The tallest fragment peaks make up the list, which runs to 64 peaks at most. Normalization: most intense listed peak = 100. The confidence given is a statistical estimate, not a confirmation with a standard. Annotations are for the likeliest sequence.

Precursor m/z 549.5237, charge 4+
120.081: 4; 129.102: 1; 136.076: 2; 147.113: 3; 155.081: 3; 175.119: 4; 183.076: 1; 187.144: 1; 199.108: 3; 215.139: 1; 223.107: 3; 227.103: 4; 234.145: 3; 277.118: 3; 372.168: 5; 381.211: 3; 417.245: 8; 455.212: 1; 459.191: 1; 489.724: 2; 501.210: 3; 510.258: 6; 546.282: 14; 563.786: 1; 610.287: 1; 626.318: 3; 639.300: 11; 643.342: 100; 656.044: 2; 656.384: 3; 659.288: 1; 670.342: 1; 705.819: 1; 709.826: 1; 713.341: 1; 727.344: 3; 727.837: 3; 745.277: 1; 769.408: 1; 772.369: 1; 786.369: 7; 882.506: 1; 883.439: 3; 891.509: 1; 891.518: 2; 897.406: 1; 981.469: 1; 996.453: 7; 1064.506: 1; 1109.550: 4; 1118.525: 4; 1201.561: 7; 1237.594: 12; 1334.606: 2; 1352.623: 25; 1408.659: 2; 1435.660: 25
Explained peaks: 175.119 y1 +R | 417.245 y3 +LE | 546.282 y4 +E | 643.342 y5 +P | 372.168 b3 +AYH | 501.210 b4 +E | 659.288 b6 +SA | 772.369 b7 +L | 455.212 b8^2 +H | 996.453 b9 +S | 1109.550 b10 +L | 1237.594 b11 +Q | 1352.623 b12 +D | 727.344 b13^2 +T | 626.318 y5-NH3 | 489.724 b9-H2O^2 | 610.287 b11-H2O^2 | 1334.606 b12-H2O | 1435.660 b13-H2O | 199.108 int(PE-CO) | 227.103 int(PE) | 136.076 immonium Y
Interpretation: AYHESALHSLQDTVPELER
Posterior probability: 0.99
Chemical formula: C95H147N27O33; Monoisotopic mass: 2194.0655 Da; Bond coverage: 14 of 18

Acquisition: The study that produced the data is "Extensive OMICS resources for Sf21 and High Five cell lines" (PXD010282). Species listed for the study: Spodoptera frugiperda and Trichoplusia ni. Experimental condition: strain: High Five; material: cells; extract: tryptic peptides, high pH reversed-phase prefractionated; method: MaxQuant Andromeda peak list, HCD FTMS. Proteins were proteolysed with trypsin. Where isotope peaks gave a fragment's charge, it was converted to its singly charged m/z.